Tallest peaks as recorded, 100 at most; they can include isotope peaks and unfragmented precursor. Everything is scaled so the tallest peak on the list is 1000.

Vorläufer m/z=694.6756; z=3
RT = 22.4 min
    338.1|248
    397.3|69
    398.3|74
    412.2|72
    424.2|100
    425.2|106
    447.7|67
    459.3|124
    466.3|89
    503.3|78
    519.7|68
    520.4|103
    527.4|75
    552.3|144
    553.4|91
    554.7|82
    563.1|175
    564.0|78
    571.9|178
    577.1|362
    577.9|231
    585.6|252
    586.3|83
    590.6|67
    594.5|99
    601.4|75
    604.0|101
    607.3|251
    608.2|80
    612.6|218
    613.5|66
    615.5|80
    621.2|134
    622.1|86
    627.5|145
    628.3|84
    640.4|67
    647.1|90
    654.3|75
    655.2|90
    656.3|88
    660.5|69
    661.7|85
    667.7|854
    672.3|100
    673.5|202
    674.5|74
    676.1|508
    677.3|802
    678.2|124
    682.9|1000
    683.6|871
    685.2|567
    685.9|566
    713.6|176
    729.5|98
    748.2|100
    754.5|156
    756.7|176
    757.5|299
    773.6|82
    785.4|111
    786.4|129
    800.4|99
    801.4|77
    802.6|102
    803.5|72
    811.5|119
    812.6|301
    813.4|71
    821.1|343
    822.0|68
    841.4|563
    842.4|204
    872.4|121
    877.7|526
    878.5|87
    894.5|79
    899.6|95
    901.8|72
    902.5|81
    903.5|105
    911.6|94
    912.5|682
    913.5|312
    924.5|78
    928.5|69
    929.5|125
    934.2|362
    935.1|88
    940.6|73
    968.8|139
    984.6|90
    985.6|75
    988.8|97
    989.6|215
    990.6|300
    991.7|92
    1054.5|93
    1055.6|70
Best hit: QSIIQSGDKNVASM(+15.99)SGSASAK (confident, 99%)
Modified residues: oxidation on M14
Formula: C83H144N26O34S
Explained intensity: 28%
Explained peaks: 424.2 [b4-H2O], 425.2 [b4-NH3], 503.3 [y6-NH3], 520.4 [y6], 552.3 [b5-H2O], 607.3 [y7], 608.2 [y7 13C], 621.2 [b12++], 627.5 [y13++], 685.2 [y14++], 713.6 [y15++], 754.5 [y8], 821.1 [y17++], 841.4 [y9], 842.4 [y9 13C], 877.7 [y18++], 912.5 [y10], 913.5 [y10 13C], 934.2 [y19++], 940.6 [b9-NH3]

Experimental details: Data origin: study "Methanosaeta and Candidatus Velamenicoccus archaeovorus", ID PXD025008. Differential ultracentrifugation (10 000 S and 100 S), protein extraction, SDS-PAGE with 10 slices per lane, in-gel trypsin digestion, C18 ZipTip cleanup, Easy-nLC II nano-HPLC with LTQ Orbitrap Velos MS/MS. Experimental condition: run type: fraction series; organism: Methanosaeta and Candidatus Velamenicoccus archaeovorus (enrichment culture); material: cells; medium: methanogenic medium with limonene as carbon source; extract: 10 000 S pellet (10kS cells); fraction: gel slice 10. The protease here was trypsin. Acquisition details: instrument LTQ Orbitrap Velos, fragmentation CID. Fragment masses are of low resolution, good to about 0.5 m/z.